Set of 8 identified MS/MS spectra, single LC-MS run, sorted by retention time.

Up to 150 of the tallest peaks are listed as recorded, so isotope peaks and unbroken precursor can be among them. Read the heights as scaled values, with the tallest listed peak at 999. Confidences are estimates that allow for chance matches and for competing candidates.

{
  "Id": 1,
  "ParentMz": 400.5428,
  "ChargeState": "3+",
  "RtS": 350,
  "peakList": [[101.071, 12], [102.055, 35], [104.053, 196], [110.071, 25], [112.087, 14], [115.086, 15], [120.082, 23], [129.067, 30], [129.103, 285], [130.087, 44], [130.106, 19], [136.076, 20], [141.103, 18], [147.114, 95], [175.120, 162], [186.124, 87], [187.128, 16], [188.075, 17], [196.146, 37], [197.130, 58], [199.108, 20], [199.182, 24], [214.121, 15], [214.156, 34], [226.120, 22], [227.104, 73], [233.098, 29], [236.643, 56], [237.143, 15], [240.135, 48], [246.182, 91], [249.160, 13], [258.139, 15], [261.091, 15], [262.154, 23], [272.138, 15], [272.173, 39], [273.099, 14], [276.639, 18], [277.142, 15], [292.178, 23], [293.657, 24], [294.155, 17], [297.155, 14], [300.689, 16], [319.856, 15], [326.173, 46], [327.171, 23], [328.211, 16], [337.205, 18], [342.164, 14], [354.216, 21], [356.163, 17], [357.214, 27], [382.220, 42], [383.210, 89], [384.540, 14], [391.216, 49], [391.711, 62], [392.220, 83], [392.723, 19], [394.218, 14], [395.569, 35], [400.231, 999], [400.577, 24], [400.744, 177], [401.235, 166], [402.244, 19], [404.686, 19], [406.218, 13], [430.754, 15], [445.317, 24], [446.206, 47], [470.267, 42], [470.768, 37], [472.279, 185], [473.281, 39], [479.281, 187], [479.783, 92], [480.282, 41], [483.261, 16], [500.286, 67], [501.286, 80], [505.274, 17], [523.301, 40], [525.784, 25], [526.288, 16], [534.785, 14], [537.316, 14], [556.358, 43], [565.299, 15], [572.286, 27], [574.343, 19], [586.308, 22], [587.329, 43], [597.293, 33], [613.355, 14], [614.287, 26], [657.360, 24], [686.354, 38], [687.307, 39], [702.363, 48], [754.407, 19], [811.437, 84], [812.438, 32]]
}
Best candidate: MEKGPANPEVK (99%)
Modifications: none
Formula: C51H86N14O17S
Order not fixed by the main ion series: P8-E9
Labelled peaks:
y1 +K 147.114
y2 +V 246.182
y4 +PE 472.279
y4²⁺ 236.643
y5 +N 586.308
y6 +A 657.360
y7 +P 754.407
y8 +G 811.437
y8²⁺ 406.218
y9²⁺ +K 470.267
y10²⁺ +E 534.785
b2 +ME 261.091
b4 +KG 446.206
b5²⁺ +P 272.138
b6 +A 614.287
y1-H2O 129.103
y1-NH3 130.087
y3-H2O 357.214
y10-H2O²⁺ 525.784
b7-NH3²⁺ 356.163
b8-NH3²⁺ 404.686
a2 233.098
internal GPA 226.120
internal PEV 326.173
internal KGPA 354.216
E immonium 102.055
M immonium 104.053
y1-H2O isotope 130.106
y4²⁺ isotope 237.143
y9²⁺ isotope 470.768
y4 isotope 473.281
y10-H2O²⁺ isotope 526.288
y8 isotope 812.438

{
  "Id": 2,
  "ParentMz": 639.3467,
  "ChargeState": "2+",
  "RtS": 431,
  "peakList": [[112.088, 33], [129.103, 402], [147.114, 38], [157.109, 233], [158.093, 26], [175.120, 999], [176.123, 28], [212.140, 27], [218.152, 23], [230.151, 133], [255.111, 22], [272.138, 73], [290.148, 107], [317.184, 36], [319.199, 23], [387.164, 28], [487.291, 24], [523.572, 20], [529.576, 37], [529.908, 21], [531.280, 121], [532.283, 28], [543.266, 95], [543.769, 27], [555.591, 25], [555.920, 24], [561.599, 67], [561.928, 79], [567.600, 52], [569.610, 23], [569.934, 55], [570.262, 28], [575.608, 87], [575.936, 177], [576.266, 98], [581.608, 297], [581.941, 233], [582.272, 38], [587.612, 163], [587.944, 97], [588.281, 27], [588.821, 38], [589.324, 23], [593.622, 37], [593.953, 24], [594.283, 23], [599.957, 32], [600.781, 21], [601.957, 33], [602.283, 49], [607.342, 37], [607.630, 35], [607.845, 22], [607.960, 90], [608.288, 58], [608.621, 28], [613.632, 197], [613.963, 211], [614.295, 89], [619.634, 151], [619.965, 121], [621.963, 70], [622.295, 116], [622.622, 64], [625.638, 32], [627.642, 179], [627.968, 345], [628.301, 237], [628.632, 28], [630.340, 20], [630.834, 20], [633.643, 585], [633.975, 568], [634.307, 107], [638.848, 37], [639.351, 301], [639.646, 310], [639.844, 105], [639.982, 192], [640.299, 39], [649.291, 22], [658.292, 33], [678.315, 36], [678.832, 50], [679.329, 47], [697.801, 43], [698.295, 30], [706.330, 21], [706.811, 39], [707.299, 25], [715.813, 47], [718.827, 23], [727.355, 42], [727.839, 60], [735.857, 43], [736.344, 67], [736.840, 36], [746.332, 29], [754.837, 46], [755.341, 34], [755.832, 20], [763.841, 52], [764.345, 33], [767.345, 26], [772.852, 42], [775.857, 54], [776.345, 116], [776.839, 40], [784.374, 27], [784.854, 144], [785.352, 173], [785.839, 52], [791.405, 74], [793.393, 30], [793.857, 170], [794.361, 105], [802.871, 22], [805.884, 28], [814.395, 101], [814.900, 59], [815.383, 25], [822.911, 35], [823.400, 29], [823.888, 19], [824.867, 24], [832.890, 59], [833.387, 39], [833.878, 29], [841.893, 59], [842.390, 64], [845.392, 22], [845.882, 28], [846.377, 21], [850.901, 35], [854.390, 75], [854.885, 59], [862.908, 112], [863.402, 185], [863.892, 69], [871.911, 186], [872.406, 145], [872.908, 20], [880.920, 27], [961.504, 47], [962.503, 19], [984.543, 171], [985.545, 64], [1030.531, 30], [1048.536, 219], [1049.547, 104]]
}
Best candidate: TKSGIIM(+15.99)PDTAK (90%)
Modifications: oxidation on M7
Formula: C54H96N14O19S
Order not fixed by the main ion series: G4-I5, P8-D9
Labelled peaks:
y1 +K 147.114
y2 +A 218.152
y3 +T 319.199
y5 +PD 531.280
y6 +M(+15.99) 678.315
y7 +I 791.405
y9 +GI 961.504
y10 +S 1048.536
y11²⁺ +K 588.821
b2 +TK 230.151
b3 +S 317.184
b5 +GI 487.291
y1-H2O 129.103
y10-CH4SO 984.543
y10-H2O 1030.531
b2-H2O 212.140
parent-CH4SO²⁺ 607.342
parent-H2O²⁺ 630.340
parent-NH3²⁺ 630.834
y5 isotope 532.283
y11²⁺ isotope 589.324
parent-CH4SO²⁺ isotope 607.845
y9 isotope 962.503
y10-CH4SO isotope 985.545
y10 isotope 1049.547

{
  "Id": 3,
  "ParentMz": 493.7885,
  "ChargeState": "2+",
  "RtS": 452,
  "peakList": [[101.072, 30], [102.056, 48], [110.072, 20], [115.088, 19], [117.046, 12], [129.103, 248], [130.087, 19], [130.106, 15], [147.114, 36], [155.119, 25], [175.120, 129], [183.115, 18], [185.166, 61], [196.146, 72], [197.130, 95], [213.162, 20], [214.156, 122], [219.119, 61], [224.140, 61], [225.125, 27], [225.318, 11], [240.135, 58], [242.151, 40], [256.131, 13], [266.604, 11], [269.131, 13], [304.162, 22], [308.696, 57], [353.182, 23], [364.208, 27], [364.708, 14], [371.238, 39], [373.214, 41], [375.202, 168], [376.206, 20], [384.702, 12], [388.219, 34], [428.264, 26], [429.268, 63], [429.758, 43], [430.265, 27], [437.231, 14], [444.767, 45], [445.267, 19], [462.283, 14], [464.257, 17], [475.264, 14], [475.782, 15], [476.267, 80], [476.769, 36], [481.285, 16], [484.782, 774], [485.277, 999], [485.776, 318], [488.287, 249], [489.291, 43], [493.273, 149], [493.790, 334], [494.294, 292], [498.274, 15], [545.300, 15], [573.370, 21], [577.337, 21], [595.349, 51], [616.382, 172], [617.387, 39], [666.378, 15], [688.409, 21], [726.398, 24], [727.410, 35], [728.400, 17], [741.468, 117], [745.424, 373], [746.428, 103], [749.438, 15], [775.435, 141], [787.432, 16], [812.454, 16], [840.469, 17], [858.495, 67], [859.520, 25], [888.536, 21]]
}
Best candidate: QLEKLAER (99%)
Modifications: none
Formula: C42H75N13O14
Order not fixed by the main ion series: none
Labelled peaks:
y1 +R 175.120
y2 +E 304.162
y3 +A 375.202
y4 +L 488.287
y5 +K 616.382
y5²⁺ 308.696
y6 +E 745.424
y6²⁺ 373.214
y7²⁺ +L 429.758
b2 +QL 242.151
b7 812.454
y6-H2O 727.410
y6-NH3 728.400
y6-H2O²⁺ 364.208
b2-H2O 224.140
b2-NH3 225.125
b3-H2O 353.182
b4-H2O 481.285
b5-NH3 595.349
b6-NH3 666.378
a1 101.072
a2 214.156
parent-H2O²⁺ 484.782
parent-NH3²⁺ 485.277
parent²⁺ 493.790
E immonium 102.056
y6-H2O²⁺ isotope 364.708
y3 isotope 376.206
parent-NH3²⁺ isotope 485.776
y4 isotope 489.291
parent²⁺ isotope 494.294
y5 isotope 617.387
y6 isotope 746.428

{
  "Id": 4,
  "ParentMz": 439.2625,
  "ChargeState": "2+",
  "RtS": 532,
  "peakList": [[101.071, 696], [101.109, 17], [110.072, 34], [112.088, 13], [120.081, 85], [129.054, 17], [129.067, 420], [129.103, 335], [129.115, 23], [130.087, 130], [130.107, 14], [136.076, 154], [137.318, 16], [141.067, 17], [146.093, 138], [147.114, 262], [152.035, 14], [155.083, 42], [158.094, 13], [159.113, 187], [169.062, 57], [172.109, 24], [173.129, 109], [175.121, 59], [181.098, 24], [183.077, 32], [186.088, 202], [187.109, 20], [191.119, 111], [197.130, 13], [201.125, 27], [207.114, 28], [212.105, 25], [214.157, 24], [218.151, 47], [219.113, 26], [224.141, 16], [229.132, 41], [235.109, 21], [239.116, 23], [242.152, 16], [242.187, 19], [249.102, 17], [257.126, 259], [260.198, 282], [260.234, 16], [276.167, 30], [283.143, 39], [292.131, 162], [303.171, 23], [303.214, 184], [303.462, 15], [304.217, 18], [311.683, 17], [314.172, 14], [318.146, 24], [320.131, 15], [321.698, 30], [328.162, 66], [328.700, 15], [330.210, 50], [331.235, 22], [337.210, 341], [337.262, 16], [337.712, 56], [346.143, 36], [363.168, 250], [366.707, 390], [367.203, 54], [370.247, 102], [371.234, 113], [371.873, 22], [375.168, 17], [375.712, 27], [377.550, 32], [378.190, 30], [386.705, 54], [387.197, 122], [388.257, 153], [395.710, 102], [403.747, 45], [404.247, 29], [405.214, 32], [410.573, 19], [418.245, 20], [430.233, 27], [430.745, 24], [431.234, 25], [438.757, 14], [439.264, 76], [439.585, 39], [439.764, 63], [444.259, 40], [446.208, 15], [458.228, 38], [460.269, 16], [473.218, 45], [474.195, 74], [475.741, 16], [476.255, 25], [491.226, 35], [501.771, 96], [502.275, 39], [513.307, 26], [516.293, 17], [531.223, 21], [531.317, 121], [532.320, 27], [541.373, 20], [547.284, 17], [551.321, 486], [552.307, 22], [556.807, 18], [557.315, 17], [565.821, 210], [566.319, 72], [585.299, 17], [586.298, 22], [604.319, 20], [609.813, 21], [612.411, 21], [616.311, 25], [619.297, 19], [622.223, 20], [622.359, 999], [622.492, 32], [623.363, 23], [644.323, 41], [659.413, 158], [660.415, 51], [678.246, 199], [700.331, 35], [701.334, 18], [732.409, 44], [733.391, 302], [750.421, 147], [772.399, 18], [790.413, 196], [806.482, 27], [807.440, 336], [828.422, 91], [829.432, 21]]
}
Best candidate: AFKAELAK (90%)
Modifications: none
Formula: C41H68N10O11
Order not fixed by the main ion series: none
Labelled peaks:
y1 +K 147.114
y2 +A 218.151
y3 +L 331.235
y5 +AE 531.317
y6 +K 659.413
y6²⁺ 330.210
y7 +F 806.482
y7²⁺ 403.747
b2 +AF 219.113
b4 +KA 418.245
b5 +E 547.284
y1-H2O 129.103
y1-NH3 130.087
y2-NH3 201.125
y5-H2O 513.307
y6-NH3²⁺ 321.698
a2 191.119
parent-NH3²⁺ 430.745
parent²⁺ 439.264
K immonium 101.109
F immonium 120.081
y1-H2O isotope 130.107
y7²⁺ isotope 404.247
parent²⁺ isotope 439.764
y5 isotope 532.320
y6 isotope 660.415
Probable second peptide in the scan: AGQAYQIK, charge 2, m/z 439.74; its peaks: b2 129.067, b3 257.126, y2 260.198, b4 328.162, y3 388.257, b5 491.226, y4 551.321, y5 622.359, y6 750.421, y7 807.440

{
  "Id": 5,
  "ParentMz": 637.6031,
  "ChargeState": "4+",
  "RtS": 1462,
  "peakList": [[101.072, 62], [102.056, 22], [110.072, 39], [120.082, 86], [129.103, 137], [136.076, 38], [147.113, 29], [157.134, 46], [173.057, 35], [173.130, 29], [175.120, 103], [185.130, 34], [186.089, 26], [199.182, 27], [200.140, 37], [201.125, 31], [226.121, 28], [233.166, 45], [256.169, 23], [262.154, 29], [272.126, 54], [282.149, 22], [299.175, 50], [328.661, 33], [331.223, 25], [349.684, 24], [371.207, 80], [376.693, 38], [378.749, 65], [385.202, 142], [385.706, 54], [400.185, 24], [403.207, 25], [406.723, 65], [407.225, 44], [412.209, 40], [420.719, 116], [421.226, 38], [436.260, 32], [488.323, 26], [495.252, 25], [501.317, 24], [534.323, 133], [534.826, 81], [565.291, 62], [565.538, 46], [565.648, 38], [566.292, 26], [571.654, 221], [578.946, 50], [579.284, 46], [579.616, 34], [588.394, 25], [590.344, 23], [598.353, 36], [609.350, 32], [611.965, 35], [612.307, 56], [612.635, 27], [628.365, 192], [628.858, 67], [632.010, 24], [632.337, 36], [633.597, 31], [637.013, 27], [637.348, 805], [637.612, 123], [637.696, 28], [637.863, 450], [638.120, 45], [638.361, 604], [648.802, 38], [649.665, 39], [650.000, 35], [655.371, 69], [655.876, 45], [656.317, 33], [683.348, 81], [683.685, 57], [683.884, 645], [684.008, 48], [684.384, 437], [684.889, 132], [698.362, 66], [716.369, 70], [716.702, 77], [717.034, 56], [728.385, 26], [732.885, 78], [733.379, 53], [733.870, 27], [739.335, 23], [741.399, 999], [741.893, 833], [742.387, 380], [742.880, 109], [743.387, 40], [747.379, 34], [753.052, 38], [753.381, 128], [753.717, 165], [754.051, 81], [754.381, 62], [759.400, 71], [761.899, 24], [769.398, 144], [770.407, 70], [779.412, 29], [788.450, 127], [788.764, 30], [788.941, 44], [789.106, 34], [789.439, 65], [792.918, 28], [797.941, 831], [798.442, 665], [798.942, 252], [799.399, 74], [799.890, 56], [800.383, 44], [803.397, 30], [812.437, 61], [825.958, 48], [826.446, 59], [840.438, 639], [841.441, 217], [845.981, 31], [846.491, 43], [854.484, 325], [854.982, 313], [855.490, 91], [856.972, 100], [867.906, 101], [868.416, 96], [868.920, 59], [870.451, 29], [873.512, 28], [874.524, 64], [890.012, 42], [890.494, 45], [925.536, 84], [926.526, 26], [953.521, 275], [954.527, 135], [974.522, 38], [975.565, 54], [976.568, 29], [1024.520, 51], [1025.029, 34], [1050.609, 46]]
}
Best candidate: ALGRGENAAIIDGNQPVDRVAAAIR (99%)
Modifications: none
Formula: C107H183N37O35
Order not fixed by the main ion series: A1-L2, G3-N7, P16-V17, R19-V20, A21-I24
Labelled peaks:
y1 +R 175.120
y5 501.317
y7²⁺ +RV 378.749
y8²⁺ +D 436.260
y10²⁺ +PV 534.323
y11²⁺ +Q 598.353
y12²⁺ +N 655.371
y13²⁺ +G 683.884
y14²⁺ +D 741.399
y15²⁺ +I 797.941
y16²⁺ +I 854.484
b2 +AL 185.130
b7 698.362
b7²⁺ 349.684
b8 +A 769.398
b8²⁺ 385.202
b9 +A 840.438
b9²⁺ 420.719
b10 +I 953.521
y10-NH3 1050.609
y14-NH3²⁺ 732.885
y15-H2O²⁺ 788.941
b8-NH3²⁺ 376.693
b9-NH3²⁺ 412.209
a2 157.134
a9 812.437
internal DG 173.057
internal NA 186.089
internal QP 226.121
internal AAI 256.169
internal VDR 371.207
internal IDGN 400.185
internal PVDRVA 638.361
Q immonium 101.072
E immonium 102.056
b8²⁺ isotope 385.706
y10²⁺ isotope 534.826
y12²⁺ isotope 655.876
y13²⁺ isotope 684.384
y13²⁺ 2nd isotope 684.889
b8 isotope 770.407
y15-H2O²⁺ isotope 789.439
y15²⁺ isotope 798.442
y15²⁺ 2nd isotope 798.942
b9 isotope 841.441
y16²⁺ isotope 854.982
y16²⁺ 2nd isotope 855.490
b10 isotope 954.527

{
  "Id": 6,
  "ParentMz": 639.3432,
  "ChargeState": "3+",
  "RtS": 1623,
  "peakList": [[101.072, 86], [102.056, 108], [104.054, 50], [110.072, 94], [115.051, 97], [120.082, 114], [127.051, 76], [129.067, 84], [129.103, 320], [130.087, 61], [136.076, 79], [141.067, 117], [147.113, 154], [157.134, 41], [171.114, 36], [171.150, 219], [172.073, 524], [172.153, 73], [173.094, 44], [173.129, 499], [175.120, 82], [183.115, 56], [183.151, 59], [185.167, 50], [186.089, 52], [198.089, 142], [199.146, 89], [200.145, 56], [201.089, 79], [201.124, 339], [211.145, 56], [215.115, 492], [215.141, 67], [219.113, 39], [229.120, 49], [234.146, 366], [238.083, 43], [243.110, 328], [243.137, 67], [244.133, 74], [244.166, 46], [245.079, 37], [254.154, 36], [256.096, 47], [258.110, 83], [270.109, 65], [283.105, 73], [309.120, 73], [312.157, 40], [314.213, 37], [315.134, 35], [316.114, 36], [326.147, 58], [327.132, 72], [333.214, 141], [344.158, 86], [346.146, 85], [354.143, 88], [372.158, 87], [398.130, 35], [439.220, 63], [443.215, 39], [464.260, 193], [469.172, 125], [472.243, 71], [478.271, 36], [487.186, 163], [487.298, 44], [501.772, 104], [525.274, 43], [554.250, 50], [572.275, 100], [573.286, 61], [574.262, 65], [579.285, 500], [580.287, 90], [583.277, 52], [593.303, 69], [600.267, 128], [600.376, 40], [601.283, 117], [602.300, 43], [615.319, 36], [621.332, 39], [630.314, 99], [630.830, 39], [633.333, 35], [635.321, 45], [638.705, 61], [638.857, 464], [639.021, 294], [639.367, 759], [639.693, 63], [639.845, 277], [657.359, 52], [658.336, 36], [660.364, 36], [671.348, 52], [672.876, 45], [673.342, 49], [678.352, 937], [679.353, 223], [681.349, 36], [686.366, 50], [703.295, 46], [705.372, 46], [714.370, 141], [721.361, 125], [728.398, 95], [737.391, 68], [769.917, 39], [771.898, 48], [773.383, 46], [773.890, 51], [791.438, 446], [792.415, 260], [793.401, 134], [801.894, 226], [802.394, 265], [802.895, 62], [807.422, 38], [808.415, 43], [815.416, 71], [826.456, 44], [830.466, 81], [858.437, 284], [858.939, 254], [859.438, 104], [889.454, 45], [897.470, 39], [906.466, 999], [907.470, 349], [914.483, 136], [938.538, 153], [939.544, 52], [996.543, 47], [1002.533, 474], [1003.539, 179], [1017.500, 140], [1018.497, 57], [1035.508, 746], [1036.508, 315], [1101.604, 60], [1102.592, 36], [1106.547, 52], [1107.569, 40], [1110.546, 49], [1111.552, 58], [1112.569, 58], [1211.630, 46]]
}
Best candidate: SLLEEDKVPLAQDLM(+15.99)AK (99%)
Modifications: oxidation on M15
Formula: C83H142N20O29S
Order not fixed by the main ion series: S1-L2, D6-K7, P9-A11, L14-A16
Labelled peaks:
y1 +K 147.113
y4 +LM(+15.99)A 478.271
y5 +D 593.303
y6 +Q 721.361
y9 +PLA 1002.533
y9²⁺ 501.772
y10 +V 1101.604
y12²⁺ +DK 672.876
y13²⁺ +E 737.391
y14²⁺ +E 801.894
y15²⁺ +L 858.437
b2 +SL 201.124
b3 +L 314.213
b7 815.416
b8 +V 914.483
y1-H2O 129.103
y1-NH3 130.087
y6-CH4SO 657.359
y7-CH4SO 728.398
y9-CH4SO 938.538
y14-NH3²⁺ 793.401
y15-CH4SO²⁺ 826.456
y16-NH3²⁺ 906.466
b2-H2O 183.115
b8-NH3 897.470
a2 173.129
parent-H2O³⁺ 633.333
internal AQD 315.134
internal EDKV 472.243
Q immonium 101.072
E immonium 102.056
M immonium 104.054
y14²⁺ isotope 802.394
y14²⁺ 2nd isotope 802.895
y15²⁺ isotope 858.939
y15²⁺ 2nd isotope 859.438
y9-CH4SO isotope 939.544
y9 isotope 1003.539
Probable second peptide in the scan: GGGAEDIVDMVSK, charge 2, m/z 639.31; its peaks: b2 115.051, b3 172.073, y2 234.146, b4 243.110, y3 333.214, y4 464.260, y5 579.285, b7 600.267, y6 678.352, y7 791.438, y9 1035.508, y10 1106.547

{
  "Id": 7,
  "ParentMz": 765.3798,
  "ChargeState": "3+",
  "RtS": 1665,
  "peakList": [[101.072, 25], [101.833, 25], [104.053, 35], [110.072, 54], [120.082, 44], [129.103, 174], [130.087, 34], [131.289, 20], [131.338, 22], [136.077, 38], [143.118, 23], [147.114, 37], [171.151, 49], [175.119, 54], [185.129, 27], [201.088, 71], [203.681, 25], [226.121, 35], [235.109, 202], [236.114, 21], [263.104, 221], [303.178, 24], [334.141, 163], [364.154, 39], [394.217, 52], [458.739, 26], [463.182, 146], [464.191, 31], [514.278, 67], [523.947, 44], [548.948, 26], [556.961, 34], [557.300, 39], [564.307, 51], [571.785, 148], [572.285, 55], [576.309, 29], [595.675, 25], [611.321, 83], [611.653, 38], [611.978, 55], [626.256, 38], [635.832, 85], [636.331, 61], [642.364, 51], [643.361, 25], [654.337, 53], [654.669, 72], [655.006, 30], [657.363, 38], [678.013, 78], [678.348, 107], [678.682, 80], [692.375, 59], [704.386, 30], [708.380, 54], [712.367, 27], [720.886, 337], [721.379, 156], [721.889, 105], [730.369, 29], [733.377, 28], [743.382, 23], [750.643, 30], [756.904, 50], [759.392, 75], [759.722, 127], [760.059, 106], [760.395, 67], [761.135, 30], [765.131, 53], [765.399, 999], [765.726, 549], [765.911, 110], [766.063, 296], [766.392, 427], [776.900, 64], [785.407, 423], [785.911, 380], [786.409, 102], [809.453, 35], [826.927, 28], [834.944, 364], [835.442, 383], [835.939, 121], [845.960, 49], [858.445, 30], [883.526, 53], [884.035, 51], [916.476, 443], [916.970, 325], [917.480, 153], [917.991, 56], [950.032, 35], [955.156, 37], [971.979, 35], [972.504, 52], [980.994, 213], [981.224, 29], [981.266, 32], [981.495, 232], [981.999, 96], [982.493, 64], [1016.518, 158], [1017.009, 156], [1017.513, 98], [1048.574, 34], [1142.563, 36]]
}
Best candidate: DFAEYVEGLKPEEAQREAGR (99%)
Modifications: none
Formula: C99H152N28O35
Order not fixed by the main ion series: D1-F2, P11-E12, A14-E17, A18-G19
Labelled peaks:
y1 +R 175.119
y3 +AG 303.178
y7²⁺ 394.217
y8 +E 916.476
y8²⁺ 458.739
y10 +PE 1142.563
y10²⁺ 571.785
y11²⁺ +K 635.832
y12²⁺ +L 692.375
y13²⁺ +G 720.886
y14²⁺ +E 785.407
y15²⁺ +V 834.944
y17²⁺ +EY 980.994
y17³⁺ 654.337
y18²⁺ +A 1016.518
y18³⁺ 678.013
b2 +DF 263.104
b3 +A 334.141
b4 +E 463.182
b5 +Y 626.256
y13-NH3²⁺ 712.367
y14-NH3²⁺ 776.900
y17-H2O²⁺ 971.979
a2 235.109
internal AE 201.088
internal AEY 364.154
Q immonium 101.072
F immonium 120.082
Y immonium 136.077
a2 isotope 236.114
y10²⁺ isotope 572.285
y11²⁺ isotope 636.331
y17³⁺ isotope 654.669
y17³⁺ 2nd isotope 655.006
y18³⁺ isotope 678.348
y18³⁺ 2nd isotope 678.682
y14²⁺ isotope 785.911
y14²⁺ 2nd isotope 786.409
y15²⁺ isotope 835.442
y15²⁺ 2nd isotope 835.939
y8 isotope 917.480
y17²⁺ isotope 981.495
y17²⁺ 2nd isotope 981.999
y17²⁺ 3rd isotope 982.493

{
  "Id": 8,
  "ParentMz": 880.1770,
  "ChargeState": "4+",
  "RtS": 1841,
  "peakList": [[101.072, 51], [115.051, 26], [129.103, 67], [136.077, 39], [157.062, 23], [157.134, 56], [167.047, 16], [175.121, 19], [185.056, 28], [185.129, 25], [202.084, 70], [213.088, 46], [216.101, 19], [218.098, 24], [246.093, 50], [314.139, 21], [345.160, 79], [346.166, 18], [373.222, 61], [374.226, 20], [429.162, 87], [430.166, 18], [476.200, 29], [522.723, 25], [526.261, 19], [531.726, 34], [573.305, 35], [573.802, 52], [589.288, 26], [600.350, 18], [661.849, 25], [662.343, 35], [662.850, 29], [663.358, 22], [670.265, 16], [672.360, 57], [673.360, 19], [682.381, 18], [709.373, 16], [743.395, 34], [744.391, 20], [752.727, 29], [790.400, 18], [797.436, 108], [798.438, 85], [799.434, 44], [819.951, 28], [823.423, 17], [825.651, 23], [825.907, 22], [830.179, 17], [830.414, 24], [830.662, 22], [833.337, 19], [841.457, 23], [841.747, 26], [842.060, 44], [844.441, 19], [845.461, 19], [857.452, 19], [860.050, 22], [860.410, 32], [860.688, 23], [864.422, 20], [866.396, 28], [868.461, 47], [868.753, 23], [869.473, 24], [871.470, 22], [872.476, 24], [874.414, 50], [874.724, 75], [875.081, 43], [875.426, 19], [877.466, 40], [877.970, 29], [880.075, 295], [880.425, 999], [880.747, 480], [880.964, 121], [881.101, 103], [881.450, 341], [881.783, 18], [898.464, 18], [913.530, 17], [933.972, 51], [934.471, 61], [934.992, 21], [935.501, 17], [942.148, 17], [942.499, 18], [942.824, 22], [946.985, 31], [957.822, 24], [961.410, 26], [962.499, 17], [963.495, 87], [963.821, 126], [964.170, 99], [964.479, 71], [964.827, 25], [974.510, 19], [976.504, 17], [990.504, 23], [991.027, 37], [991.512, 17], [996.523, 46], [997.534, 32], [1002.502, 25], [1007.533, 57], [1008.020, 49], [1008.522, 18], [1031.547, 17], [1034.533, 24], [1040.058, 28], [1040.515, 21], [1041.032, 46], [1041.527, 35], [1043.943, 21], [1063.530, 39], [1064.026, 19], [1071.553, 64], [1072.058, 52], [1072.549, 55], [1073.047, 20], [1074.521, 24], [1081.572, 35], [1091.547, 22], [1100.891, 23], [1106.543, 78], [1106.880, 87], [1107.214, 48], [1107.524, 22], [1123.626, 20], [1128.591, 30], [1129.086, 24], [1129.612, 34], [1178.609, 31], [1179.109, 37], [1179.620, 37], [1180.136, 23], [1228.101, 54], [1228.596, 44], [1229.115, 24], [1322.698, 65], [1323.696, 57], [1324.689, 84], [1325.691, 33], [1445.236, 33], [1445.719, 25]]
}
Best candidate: SNPDTDPSGYQTLQM(+15.99)LDLAEKYYKAPGLEEK (90%)
Modifications: oxidation on M15
Formula: C154H237N37O55S
Order not fixed by the main ion series: S1-N2, P3-D6, P7-Q11, T12-L13, M15-L16, L18-Y22, Y23-K24, P26-K31
Labelled peaks:
y6 672.360
y7 +A 743.395
y9 +YK 1034.533
y14²⁺ 819.951
y15²⁺ +D 877.466
y17²⁺ +M(+15.99)L 1007.533
y18²⁺ +Q 1071.553
y20²⁺ +TL 1178.609
y25³⁺ 963.495
b2 +SN 202.084
y1-H2O 129.103
y15-H2O²⁺ 868.461
b2-NH3 185.056
Q immonium 101.072
Y immonium 136.077
y6 isotope 673.360
y15²⁺ isotope 877.970
y18²⁺ isotope 1072.058
y20²⁺ isotope 1179.109
y20²⁺ 2nd isotope 1179.620
Probable second peptide in the scan: NMVMILAAVKPQVQQVSQVQPTQQAPQAQPTR, charge 4, m/z 879.47; its peaks: y1 175.121, b2 246.093, b3 345.160, y3 373.222, b4 476.200, b5 589.288, y7 797.436, y12 1322.698

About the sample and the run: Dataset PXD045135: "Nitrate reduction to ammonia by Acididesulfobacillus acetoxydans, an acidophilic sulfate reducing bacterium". Sample source (organism): Acididesulfobacillus acetoxydans. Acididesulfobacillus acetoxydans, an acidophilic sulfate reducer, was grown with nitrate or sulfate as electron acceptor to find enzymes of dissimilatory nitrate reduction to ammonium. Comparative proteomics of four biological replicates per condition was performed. Sample details: strain: DSM 29876; material: cells; medium: anoxic basal medium with glycerol and yeast extract; time: mid-exponential phase; treatment: sulfate as electron acceptor (20 mM sulfate). Peptides were produced with trypsin as the protease. Data were collected with HCD fragmentation on Orbitrap Exploris 480.